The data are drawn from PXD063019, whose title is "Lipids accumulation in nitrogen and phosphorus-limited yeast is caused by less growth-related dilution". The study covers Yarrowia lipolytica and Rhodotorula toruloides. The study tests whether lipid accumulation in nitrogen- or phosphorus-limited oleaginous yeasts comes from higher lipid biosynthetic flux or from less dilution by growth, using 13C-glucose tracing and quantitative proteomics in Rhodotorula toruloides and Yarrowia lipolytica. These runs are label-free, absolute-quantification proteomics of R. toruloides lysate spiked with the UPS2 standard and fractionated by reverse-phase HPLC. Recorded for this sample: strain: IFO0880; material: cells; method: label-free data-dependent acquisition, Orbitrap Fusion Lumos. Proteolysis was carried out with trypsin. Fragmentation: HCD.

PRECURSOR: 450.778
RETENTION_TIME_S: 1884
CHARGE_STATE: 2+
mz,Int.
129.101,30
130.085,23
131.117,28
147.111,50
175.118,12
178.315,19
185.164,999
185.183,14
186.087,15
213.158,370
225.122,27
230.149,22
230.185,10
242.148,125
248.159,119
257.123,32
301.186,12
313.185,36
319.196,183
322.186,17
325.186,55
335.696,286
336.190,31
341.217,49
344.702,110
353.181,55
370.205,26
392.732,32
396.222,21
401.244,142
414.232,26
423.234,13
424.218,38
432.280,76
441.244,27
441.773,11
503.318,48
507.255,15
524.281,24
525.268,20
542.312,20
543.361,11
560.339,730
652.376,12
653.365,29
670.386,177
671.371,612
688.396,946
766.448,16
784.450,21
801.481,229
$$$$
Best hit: VLQGALATK
Match probability: 99%
Formula: C40H73N11O12
Theoretical neutral mass: 899.5440 Da
Explained intensity: 92%
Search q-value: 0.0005
Stretches of unproven order: none
Peak identities:
y1+	147.111
y2+	248.159
y3+	319.196
y4+	432.280
y5+	503.318
y6+	560.339
y7+	688.396
y7++	344.702
y8+	801.481
y8++	401.244
b2+	213.158
b3+	341.217
y1-H2O+	129.101
y1-NH3+	130.085
y2-H2O+	230.149
y3-H2O+	301.186
y7-H2O+	670.386
y7-NH3+	671.371
y7-H2O++	335.696
y7-NH3++	336.190
y8-NH3+	784.450
y8-NH3++	392.732
a2+	185.164
precursor-H2O++	441.773
internal QG	186.087
internal LQ	242.148
internal QGA	257.123
internal GALA	313.185
internal LQGA	370.205